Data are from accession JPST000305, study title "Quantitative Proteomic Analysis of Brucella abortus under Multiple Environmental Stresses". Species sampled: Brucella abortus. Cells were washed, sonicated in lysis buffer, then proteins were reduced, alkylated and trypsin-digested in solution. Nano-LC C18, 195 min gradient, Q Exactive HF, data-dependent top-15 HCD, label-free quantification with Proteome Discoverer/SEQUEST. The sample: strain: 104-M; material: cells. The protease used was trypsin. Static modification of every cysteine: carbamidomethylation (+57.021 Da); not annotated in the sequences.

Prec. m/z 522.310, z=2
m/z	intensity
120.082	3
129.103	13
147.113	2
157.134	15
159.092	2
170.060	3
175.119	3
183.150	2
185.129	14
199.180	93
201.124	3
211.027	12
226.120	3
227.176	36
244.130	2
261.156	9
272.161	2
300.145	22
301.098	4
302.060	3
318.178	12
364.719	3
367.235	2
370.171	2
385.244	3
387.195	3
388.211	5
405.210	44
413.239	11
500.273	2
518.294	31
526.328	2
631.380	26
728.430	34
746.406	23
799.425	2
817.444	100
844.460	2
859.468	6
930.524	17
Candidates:
  LLADLISGNK (99%)
Mods: none; Elemental formula: C46H82N12O15; Intensity explained: 80%; Bond coverage: 9 of 9; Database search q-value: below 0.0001; Source protein: D-amino acid dehydrogenase (dadA, Q579E2); Location: 393-402; Taxon: Brucella abortus; Precursor neutral mass: 1042.605 Da; Order taken from the database: none
Annotation: 817.44 [y8+], 199.18 [a2+], 405.21 [y4+], 227.18 [b2+], 518.29 [y5+], 631.38 [y6+], 746.41 [y7+], 930.52 [y9+], 157.13 [LA-CO internal], 185.13 [LA internal], 129.10 [y1-H2O+], 318.18 [y3+], 413.24 [b4+], 261.16 [y2+], 385.24 [a4+], 387.20 [y4-H2O+], 201.12 [IS internal], 244.13 [y2-NH3+], 147.11 [y1+], 526.33 [b5+]